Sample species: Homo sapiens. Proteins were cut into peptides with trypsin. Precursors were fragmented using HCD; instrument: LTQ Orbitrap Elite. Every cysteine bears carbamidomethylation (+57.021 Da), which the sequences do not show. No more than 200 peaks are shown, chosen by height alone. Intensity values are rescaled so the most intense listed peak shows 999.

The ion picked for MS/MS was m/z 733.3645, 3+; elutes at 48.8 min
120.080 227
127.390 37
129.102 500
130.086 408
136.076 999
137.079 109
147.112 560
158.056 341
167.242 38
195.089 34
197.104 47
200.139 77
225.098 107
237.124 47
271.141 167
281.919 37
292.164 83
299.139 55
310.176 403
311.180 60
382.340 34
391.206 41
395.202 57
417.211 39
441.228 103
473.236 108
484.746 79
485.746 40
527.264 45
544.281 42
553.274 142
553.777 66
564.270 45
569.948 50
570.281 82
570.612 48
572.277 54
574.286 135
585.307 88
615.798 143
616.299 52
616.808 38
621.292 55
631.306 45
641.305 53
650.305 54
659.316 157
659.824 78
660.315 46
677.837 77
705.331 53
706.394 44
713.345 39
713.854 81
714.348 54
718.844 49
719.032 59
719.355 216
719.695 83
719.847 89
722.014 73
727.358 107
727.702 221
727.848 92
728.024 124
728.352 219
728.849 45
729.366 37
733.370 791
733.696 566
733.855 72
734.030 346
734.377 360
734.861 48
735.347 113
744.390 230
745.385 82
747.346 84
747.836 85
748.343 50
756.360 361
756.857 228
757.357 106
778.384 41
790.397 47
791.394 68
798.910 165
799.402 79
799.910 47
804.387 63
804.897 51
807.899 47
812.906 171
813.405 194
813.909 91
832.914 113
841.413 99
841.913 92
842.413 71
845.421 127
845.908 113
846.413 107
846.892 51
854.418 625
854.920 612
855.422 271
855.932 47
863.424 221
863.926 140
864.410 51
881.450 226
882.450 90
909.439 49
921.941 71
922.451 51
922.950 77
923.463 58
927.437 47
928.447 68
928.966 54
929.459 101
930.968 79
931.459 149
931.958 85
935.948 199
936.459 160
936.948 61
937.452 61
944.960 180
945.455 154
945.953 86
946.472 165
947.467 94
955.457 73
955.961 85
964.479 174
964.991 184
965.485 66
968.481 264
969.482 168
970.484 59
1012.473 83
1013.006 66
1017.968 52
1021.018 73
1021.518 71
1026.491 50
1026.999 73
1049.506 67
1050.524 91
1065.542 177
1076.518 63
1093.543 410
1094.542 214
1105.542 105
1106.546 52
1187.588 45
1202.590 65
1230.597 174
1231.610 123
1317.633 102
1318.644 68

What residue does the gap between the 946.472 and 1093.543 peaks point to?
A gap of 147.071 fits phenylalanine (F), residue mass 147.068.

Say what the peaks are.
[(147.112, "y1 +K"), (310.176, "y2 +Y"), (473.236, "y3 +Y"), (237.124, "y3++"), (574.286, "y4 +T"), (744.390, "y6 +GI"), (881.450, "y7 +H"), (441.228, "y7++"), (968.481, "y8 +S"), (484.746, "y8++"), (1105.542, "y9 +H"), (553.274, "y9++"), (928.966, "y15++"), (964.479, "y16++ +A"), (1021.018, "y17++ +L"), (158.056, "b1 +[+43.0058]-N"), (271.141, "b2 +L"), (585.307, "b5 +ASR"), (845.421, "b7 +PY"), (946.472, "b8 +T"), (1093.543, "b9 +F"), (1230.597, "b10 +H"), (615.798, "b10++"), (1317.633, "b11 +S"), (659.316, "b11++"), (727.848, "b12++ +H"), (756.360, "b13++ +G"), (812.906, "b14++ +I"), (863.424, "b15++ +T"), (944.960, "b16++ +Y"), (1026.491, "b17++ +Y"), (129.102, "y1-H2O"), (130.086, "y1-NH3"), (292.164, "y2-H2O"), (955.457, "y16-H2O++"), (929.459, "b8-NH3"), (1076.518, "b9-NH3"), (650.305, "b11-H2O++"), (718.844, "b12-H2O++"), (747.346, "b13-H2O++"), (747.836, "b13-NH3++"), (804.387, "b14-NH3++"), (854.418, "b15-H2O++"), (935.948, "b16-H2O++"), (1017.968, "b17-NH3++"), (1065.542, "a9"), (727.358, "precursor-H2O+++"), (195.089, "internal-HG"), (197.104, "internal-HS-CO"), (225.098, "internal-HS"), (395.202, "internal-SHGI"), (120.080, "immonium F"), (136.076, "immonium Y"), (137.079, "immonium Y isotope"), (311.180, "y2 isotope"), (553.777, "y9++ isotope"), (616.299, "b10++ isotope"), (659.824, "b11++ isotope"), (748.343, "b13-NH3++ isotope"), (756.857, "b13++ isotope"), (757.357, "b13++ 2nd isotope"), (813.405, "b14++ isotope"), (813.909, "b14++ 2nd isotope"), (854.920, "b15-H2O++ isotope"), (855.422, "b15-H2O++ 2nd isotope"), (863.926, "b15++ isotope"), (882.450, "y7 isotope"), (945.455, "b16++ isotope"), (945.953, "b16++ 2nd isotope"), (947.467, "b8 isotope"), (955.961, "y16-H2O++ isotope"), (969.482, "y8 isotope"), (970.484, "y8 2nd isotope"), (1021.518, "y17++ isotope"), (1026.999, "b17++ isotope"), (1094.542, "b9 isotope"), (1106.546, "y9 isotope"), (1231.610, "b10 isotope"), (1318.644, "b11 isotope")]

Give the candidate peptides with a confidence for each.
[+43.0058]-NLASRPYTFHSHGITYYK [90%]